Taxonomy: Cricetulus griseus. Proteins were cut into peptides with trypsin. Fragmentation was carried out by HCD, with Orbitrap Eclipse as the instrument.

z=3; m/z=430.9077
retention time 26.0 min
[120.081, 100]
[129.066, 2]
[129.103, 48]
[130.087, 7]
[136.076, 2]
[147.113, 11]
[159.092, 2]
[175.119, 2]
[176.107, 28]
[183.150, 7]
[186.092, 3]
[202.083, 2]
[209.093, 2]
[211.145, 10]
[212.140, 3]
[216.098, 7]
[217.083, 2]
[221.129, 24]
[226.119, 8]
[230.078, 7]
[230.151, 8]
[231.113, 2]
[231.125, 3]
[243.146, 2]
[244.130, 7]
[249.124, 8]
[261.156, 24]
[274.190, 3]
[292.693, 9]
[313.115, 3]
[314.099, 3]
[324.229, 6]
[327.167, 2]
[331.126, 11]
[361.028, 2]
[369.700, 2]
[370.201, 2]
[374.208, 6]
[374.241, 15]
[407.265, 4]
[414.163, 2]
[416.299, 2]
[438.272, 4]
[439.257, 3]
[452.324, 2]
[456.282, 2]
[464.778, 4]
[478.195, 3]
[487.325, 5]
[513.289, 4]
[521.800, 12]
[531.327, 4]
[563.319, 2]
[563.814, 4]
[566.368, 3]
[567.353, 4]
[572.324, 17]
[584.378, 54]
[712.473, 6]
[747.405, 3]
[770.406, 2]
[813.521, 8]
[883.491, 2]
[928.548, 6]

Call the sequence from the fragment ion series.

The neutral mass of the precursor (m/z 430.9077, 3+) is 1289.701 Da.

y series from the C-terminal end, starting value H2O + H+ (19.018):
y1 147.113: +128.095 = K
y2 261.156: +114.043 = N
y3 374.241: +113.085 = L/I
y4 487.325: +113.084 = L/I
y5 584.378: +97.053 = P
y6 712.473: +128.095 = K
y7 813.521: +101.048 = T
y8 928.548: +115.027 = D
From the final y ion to the full peptide (MH+): 362.16 = an unresolved gap

For the b series, read from the N-terminus and start from a proton (1.007):
b2 249.124: +248.117 = possibly F + T (order not shown)
b4 478.195: +229.071 = possibly D + N (order not shown)

The complement of y 928.548 lies 114.04 from b 249.124: N

Partial sequence: {248.117}NDTKPLLNK. Leu and Ile weigh the same, so both are written L.

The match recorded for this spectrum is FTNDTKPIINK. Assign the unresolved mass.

248.117: FT, 248.116 by calculation
The whole peptide comes to 1289.698 Da, against 1289.701 measured.

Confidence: 99%
Peaks accounted for: imm(F) (120.081) | y1-H2O (129.103) | y1-NH3 (130.087) | y1 (147.113) | internal-PI-CO (183.150) | internal-ND-CO (202.083) | internal-PI (211.145) | internal-TK-H2O (212.140) | internal-TN (216.098) | internal-DT (217.083) | a2 (221.129) | internal-ND (230.078) | internal-TK (230.151) | b2-H2O (231.113) | y2-H2O (243.146) | y2-NH3 (244.130) | b2 (249.124) | y2 (261.156) | y5²⁺ (292.693) | internal-TND-H2O (313.115) | internal-PII (324.229) | internal-TND (331.126) | y3 (374.241) | y7²⁺ (407.265) | internal-PIIN (438.272) | internal-KPII (452.324) | y8²⁺ (464.778) | b4 (478.195) | y4 (487.325) | y9-NH3²⁺ (513.289) | y9²⁺ (521.800) | y10-H2O²⁺ (563.319) | y10-NH3²⁺ (563.814) | y5-NH3 (567.353) | y10²⁺ (572.324) | y5 (584.378) | y6 (712.473) | y7 (813.521) | y8 (928.548)